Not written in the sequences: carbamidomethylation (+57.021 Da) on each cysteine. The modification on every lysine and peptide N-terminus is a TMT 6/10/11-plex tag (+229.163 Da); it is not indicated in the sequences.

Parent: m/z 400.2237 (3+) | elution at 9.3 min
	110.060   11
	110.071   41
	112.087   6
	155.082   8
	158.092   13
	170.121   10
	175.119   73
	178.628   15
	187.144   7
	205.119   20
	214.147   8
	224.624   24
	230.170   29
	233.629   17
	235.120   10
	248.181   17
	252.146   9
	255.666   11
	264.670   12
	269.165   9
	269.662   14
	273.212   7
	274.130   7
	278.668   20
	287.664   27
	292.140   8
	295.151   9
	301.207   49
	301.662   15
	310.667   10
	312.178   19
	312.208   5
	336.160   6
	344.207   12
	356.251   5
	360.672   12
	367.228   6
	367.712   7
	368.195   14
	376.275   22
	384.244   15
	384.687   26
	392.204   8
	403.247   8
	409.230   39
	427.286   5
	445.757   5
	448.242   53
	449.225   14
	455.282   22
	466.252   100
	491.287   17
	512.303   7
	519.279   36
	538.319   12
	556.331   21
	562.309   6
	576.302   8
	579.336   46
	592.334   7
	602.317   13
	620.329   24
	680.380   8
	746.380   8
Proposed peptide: AM[+15.9949]ATLGPHR
ID confidence: 0.99
Modifications: oxidation on M2 | Theoretical neutral mass: 1197.6491 Da | Error: +0.1 ppm | Intensity explained: 65% | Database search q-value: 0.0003 | Protein match: Breast cancer metastasis-suppressor 1-like protein (BRMS1L, Q5ZLL9) | Residues: 228-236
Fragment annotation: imm(H) (110.071) | imm(R-NH3) (112.087) | int(GP) (155.082) | y1-NH3 (158.092) | y1 (175.119) | y3++ (205.119) | cleaved tag (230.170) | y4++ (233.629) | int(PH) (235.120) | a1 (273.212) | int(GPH) (292.140) | y2-NH3 (295.151) | b1 (301.207) | y2 (312.178) | b2-CH4SO (384.244) | y3-NH3 (392.204) | y3 (409.230) | b2 (448.242) | y4-NH3 (449.225) | b3-CH4SO (455.282) | y4 (466.252) | a3 (491.287) | b3 (519.279) | b4-CH4SO (556.331) | y5-NH3 (562.309) | y5 (579.336) | a4 (592.334) | b4-H2O (602.317) | b4 (620.329) | y6 (680.380)

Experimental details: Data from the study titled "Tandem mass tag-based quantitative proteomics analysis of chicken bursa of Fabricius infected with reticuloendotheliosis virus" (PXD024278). In terms of species, the sample is from Gallus gallus. Experimental condition: strain: specific-pathogen-free chicken; material: bursa of Fabricius; fraction: 5. Digestion of the proteins employed trypsin. MS2 spectra: HCD, acquired on Q Exactive Plus.